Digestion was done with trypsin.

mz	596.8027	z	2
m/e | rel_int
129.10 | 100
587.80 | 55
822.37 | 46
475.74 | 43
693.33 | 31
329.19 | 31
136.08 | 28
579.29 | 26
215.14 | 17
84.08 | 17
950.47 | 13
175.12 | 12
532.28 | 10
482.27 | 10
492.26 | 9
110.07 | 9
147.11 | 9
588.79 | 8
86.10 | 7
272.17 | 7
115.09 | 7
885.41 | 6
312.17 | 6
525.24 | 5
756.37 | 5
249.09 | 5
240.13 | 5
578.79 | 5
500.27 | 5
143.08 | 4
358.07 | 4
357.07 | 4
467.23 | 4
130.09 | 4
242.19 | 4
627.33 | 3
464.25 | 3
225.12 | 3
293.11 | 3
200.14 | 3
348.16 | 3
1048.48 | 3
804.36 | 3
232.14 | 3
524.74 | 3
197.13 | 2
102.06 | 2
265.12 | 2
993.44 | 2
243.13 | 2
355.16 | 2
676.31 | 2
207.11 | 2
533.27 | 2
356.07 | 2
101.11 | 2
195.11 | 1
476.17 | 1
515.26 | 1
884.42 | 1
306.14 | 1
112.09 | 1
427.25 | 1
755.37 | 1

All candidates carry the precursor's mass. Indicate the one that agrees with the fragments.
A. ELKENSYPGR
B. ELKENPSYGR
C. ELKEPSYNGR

Answer: A
How many b and y ions does each candidate match? 12 for A, 10 for B and 9 for C.

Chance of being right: 0.99
Peak identities: immonium K-NH3 = 84.08 | immonium L/I = 86.10 | immonium K = 101.11 | a1 = 102.06 | immonium R-NH3 = 112.09 | immonium Y = 136.08 | y1 = 175.12 | a2 = 215.14 | b2-H2O = 225.12 | y2 = 232.14 | internal-LK = 242.19 | b2 = 243.13 | y3-NH3 = 312.17 | y3 = 329.19 | y8-NH3++ = 467.23 | y8++ = 475.74 | b4-H2O = 482.27 | y4 = 492.26 | b4 = 500.27 | y9++ = 532.28 | y5 = 579.29 | p-H2O++ = 587.80 | y6-NH3 = 676.31 | y6 = 693.33 | y7-H2O = 804.36 | y7 = 822.37 | y8 = 950.47